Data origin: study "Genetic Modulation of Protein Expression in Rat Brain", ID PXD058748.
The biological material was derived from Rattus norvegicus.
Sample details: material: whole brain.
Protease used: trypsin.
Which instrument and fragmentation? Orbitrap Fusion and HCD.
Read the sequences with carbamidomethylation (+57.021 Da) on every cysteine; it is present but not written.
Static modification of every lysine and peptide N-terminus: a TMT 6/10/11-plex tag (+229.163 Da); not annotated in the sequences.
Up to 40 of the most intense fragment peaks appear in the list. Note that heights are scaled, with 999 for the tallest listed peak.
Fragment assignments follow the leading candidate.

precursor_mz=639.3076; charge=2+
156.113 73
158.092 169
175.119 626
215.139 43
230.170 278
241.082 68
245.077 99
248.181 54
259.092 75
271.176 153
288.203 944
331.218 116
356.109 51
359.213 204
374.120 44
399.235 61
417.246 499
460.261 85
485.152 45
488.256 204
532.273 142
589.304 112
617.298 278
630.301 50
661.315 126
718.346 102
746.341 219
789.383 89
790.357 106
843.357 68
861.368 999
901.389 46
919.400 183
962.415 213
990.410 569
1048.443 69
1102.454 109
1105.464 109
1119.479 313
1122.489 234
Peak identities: 158.09 is y1-NH3; 175.12 is y1; 230.17 is whole tag; 241.08 is int(EE-H2O); 245.08 is int(ED); 259.09 is int(EE); 271.18 is y2-NH3; 288.20 is y2; 331.22 is a1; 356.11 is int(EED-H2O); 359.21 is b1; 374.12 is int(EED); 399.24 is y3-H2O; 417.25 is y3; 460.26 is a2; 488.26 is b2; 532.27 is y4; 589.30 is a3; 617.30 is b3; 630.30 is precursor-H2O++; 661.32 is y5; 718.35 is a4; 746.34 is b4; 790.36 is y6; 843.36 is b5-H2O; 861.37 is b5; 901.39 is y7-H2O; 919.40 is y7; 962.42 is a6; 990.41 is b6
Peptide call: EEEEDEIR - confident
Mods: only the fixed ones
Calculated mass: 1276.5986 Da
Precursor mass error: +1.6 ppm
Matched intensity: 86%
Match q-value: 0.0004
Neutral mass: 1276.601 Da